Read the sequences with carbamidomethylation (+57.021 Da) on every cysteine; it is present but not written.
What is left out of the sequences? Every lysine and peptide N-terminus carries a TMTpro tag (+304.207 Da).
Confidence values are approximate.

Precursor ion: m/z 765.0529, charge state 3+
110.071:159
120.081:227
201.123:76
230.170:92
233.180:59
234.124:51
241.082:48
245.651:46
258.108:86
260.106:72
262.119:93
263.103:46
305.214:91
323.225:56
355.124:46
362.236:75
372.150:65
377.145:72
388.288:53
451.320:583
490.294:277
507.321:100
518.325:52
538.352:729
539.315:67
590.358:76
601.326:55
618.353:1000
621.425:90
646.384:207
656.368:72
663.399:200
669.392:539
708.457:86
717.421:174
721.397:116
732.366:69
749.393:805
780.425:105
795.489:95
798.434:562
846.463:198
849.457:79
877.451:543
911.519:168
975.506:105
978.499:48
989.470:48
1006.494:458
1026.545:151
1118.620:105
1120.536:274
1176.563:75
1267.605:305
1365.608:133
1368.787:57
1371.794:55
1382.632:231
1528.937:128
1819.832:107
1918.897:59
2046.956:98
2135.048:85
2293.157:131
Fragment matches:
ion	m/z
immonium F	120.081
internal NF-CO	234.124
internal QE	258.108
internal QM	260.106
internal NF	262.119
internal FD	263.103
intact tag	305.214
b1	362.236
internal QEN	372.150
internal NFD	377.145
y1	451.320
b2	490.294
y2	538.352
a3	590.358
b3-NH3	601.326
b3	618.353
y3	669.392
a4	721.397
b4-NH3	732.366
b4	749.393
y4-H2O	780.425
y4	798.434
a5	849.457
b5	877.451
y5	911.519
a6	978.499
b6-NH3	989.470
b6	1006.494
y6	1026.545
b7	1120.536
b8	1267.605
b9-NH3	1365.608
b9	1382.632
parent	2293.157
Best hit: GQQMQENFDIEMSK [0.99]
Formula: C85[13C]14H159N21[15N]4O32S2 | Calculated mass: 2292.1375 Da | Error: -0.3 ppm | Explained intensity: 75% | Protein's organism: Rattus norvegicus | Order not fixed by the main ion series: none

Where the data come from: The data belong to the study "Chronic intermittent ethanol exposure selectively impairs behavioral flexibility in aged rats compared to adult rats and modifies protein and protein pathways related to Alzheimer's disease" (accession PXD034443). Taxon: Rattus norvegicus. Experimental condition: material: hippocampus; time: aged (70 weeks old at start); tmt mix: ethanol gavage and water gavage rats; fraction: 19. Enzymatic digestion was performed using trypsin. The instrument used was Q Exactive HF.